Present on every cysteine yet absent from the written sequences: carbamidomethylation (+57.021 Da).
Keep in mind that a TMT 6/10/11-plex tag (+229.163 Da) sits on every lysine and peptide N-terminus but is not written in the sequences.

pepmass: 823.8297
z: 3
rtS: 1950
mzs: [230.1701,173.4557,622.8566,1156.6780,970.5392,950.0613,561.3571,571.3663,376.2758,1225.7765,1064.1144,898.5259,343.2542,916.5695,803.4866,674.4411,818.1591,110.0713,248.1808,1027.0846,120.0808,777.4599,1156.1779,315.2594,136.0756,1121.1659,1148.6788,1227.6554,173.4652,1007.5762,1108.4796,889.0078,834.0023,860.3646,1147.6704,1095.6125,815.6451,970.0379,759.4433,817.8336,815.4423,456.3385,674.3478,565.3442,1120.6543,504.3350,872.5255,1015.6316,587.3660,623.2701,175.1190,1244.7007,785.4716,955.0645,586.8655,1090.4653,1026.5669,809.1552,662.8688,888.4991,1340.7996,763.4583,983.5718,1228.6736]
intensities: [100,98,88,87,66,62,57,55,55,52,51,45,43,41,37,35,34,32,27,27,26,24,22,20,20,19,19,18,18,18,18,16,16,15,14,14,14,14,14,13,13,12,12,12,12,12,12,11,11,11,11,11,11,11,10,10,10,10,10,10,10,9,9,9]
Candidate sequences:
- IIDTSLTRDPLVIELGQK [99%]
Modifications: only the fixed ones | Calculated mass: 2468.4620 Da | Precursor mass error: +2.1 ppm | Matched intensity: 58% | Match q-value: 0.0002 | Species: Homo sapiens | Measured neutral mass: 2468.467 Da | Residues whose order the peaks leave open: T4-S5, T7-R8, P10-L11
Fragment assignments: 376.2758 y1, 504.3350 y2, 561.3571 y3, 674.4411 y4, 803.4866 y5, 916.5695 y6, 1015.6316 y7, 1225.7765 y9, 1340.7996 y10, 950.0613 y15^2+, 1007.5762 y16^2+, 1064.1144 y17^2+, 343.2542 b1, 456.3385 b2, 571.3663 b3, 759.4433 b5, 872.5255 b6, 565.3442 b8^2+, 1244.7007 b9, 622.8566 b9^2+, 777.4599 b12^2+, 834.0023 b13^2+, 898.5259 b14^2+, 955.0645 b15^2+, 983.5718 b16^2+, 785.4716 y5-H2O, 662.8688 b10-NH3^2+, 315.2594 a1, 817.8336 parent-H2O^3+, 818.1591 parent-NH3^3+, 230.1701 cleaved tag

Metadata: Origin (species): Homo sapiens. Experimental condition: material: sperm from semen; clinical group: normal. Peptides were generated by digestion with trypsin. Measured on Orbitrap Fusion (HCD).